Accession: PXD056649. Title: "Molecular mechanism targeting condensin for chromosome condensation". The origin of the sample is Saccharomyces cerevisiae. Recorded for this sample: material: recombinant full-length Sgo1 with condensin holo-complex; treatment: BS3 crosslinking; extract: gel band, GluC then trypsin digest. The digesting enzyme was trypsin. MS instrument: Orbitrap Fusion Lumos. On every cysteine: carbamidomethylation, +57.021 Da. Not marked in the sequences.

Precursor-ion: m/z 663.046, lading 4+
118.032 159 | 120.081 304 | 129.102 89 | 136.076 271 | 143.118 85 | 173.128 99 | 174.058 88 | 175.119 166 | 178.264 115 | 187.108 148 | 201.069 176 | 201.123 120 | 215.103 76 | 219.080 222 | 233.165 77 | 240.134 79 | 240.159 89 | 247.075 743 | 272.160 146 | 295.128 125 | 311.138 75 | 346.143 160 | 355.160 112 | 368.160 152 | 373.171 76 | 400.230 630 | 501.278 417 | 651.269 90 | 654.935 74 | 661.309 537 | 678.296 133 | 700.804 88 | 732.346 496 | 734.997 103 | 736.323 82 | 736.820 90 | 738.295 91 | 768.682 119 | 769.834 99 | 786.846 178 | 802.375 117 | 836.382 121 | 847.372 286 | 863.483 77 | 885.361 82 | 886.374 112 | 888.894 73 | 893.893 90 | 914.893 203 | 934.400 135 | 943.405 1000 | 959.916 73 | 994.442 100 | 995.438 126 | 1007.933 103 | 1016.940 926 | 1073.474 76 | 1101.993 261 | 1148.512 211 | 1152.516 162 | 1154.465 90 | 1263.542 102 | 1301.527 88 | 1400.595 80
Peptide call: MDVTGLFGGSFHHDGPFDACTPQR (confidence 0.99)
Monoisotopic mass: 2648.1536 Da | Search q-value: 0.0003 | From protein: Uncharacterized protein YHR097C (YHR097C, P38809) | Location: 136-159 | Protein's organism: Saccharomyces cerevisiae | Precursor neutral mass: 2648.155 Da | Order taken from the database: M1-D2, G9-H12, G15-P16, P22-Q23
What each peak is: 120.08 is imm F; 173.13 is VT-CO internal; 175.12 is y1; 187.11 is DV-CO internal; 201.12 is VT internal; 215.10 is DV internal; 219.08 is a2; 247.08 is b2; 272.16 is TGL internal; 346.14 is b3; 373.17 is DVTG internal; 400.23 is y3; 501.28 is y4; 661.31 is y5; 678.30 is y18+++; 700.80 is y12++; 732.35 is y6; 735.00 is y20+++; 768.68 is y21+++; 847.37 is y7; 914.89 is y16++; 934.40 is y17-H2O++; 943.41 is y17++; 994.44 is y8; 1007.93 is y18-H2O++; 1016.94 is y18++; 1073.47 is y19++; 1101.99 is y20++; 1148.51 is y10; 1152.52 is y21++; 1263.54 is y11; 1400.60 is y12